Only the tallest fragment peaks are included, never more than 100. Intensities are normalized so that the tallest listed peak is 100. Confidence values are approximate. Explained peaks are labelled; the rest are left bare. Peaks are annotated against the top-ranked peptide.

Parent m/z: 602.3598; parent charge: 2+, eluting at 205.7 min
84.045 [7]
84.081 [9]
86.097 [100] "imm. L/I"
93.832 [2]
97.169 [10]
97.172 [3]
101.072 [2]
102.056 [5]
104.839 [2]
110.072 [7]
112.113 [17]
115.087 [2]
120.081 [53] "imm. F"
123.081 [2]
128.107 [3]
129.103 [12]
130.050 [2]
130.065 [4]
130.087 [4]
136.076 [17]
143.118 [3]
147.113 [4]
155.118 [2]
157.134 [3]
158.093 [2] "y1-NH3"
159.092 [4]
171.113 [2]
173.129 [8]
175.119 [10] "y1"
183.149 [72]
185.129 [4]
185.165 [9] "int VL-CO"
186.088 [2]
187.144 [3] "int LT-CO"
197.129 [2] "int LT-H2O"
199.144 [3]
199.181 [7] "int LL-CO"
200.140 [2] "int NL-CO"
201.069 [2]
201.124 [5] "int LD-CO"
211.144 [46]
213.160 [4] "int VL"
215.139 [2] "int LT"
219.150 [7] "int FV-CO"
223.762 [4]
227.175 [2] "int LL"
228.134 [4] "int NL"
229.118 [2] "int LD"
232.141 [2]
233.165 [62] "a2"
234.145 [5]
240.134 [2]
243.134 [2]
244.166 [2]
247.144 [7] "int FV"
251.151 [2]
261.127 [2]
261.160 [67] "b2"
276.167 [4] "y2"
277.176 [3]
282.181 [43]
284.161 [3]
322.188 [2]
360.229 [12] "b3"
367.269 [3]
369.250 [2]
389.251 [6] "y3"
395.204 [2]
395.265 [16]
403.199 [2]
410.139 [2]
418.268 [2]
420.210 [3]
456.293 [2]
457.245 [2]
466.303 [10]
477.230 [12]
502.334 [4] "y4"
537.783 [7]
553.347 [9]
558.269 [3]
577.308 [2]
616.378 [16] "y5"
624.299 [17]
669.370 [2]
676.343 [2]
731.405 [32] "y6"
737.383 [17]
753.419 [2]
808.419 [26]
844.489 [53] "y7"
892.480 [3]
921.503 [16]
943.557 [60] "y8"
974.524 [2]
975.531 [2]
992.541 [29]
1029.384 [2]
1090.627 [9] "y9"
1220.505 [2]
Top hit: LFVLDNLLTR
Certainty: confident
PTMs: none
Calculated mass: 1202.7023 Da
Precursor mass error: +2.3 ppm
Matched intensity: 51%
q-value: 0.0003
Organism: Drosophila melanogaster
Precursor neutral mass: 1202.705 Da
Order taken from the database: none

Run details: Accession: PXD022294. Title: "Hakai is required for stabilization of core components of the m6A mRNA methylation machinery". The sample was prepared from Drosophila melanogaster. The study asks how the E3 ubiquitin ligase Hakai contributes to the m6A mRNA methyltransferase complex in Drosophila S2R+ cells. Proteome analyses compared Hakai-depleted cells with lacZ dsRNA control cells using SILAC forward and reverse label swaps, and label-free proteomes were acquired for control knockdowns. The sample: strain: S2R+; material: cells; genotype: control knockdown (lacZ dsRNA). The peptides come from proteins digested with trypsin. MS2 spectra: HCD, acquired on Q Exactive Plus.